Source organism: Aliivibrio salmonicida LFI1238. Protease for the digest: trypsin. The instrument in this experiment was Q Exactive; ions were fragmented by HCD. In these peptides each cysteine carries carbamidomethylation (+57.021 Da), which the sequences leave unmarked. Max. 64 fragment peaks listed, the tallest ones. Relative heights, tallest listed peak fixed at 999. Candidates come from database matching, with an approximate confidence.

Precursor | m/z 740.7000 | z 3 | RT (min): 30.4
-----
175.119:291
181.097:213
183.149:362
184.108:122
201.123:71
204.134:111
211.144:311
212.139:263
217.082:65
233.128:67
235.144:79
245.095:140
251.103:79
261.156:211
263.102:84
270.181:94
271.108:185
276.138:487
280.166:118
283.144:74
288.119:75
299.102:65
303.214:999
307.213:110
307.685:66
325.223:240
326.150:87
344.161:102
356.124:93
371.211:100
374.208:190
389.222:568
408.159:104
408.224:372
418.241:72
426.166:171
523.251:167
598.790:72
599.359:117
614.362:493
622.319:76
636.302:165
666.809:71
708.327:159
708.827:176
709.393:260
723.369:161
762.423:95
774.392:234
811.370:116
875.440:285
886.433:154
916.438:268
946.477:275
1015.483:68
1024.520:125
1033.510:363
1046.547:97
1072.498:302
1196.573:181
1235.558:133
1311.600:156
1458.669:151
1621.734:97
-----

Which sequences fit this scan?
M[Oxidation]KLPIYFDYSATCPVDKR (very high)

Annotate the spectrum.
175.119	y1
303.214	y2
418.241	y3
614.362	y5
307.685	y5(2+)
774.392	y6
875.440	y7
946.477	y8
1033.510	y9
1196.573	y10
598.790	y10(2+)
1311.600	y11
1458.669	y12
1621.734	y13
811.370	y13(2+)
916.438	y15(2+)
276.138	b2
389.222	b3
599.359	b5
762.423	b6
1024.520	b8
212.139	b2-CH4SO
325.223	b3-CH4SO
371.211	b3-H2O
183.149	internal LP-CO
211.144	internal LP
251.103	internal YS
263.102	internal FD
374.208	internal PIY
426.166	internal YFD
636.302	internal PIYFD
Probable second peptide in the scan: M[Oxidation]PYGEYTVDFGGK, 2+, precursor 740.33. Ions: y2 204.134, b2 245.095, y3 261.156, b3 408.159, y4 408.224, y5 523.251, y6 622.319, y7 723.369, y8 886.433, y10 1072.498, y11 1235.558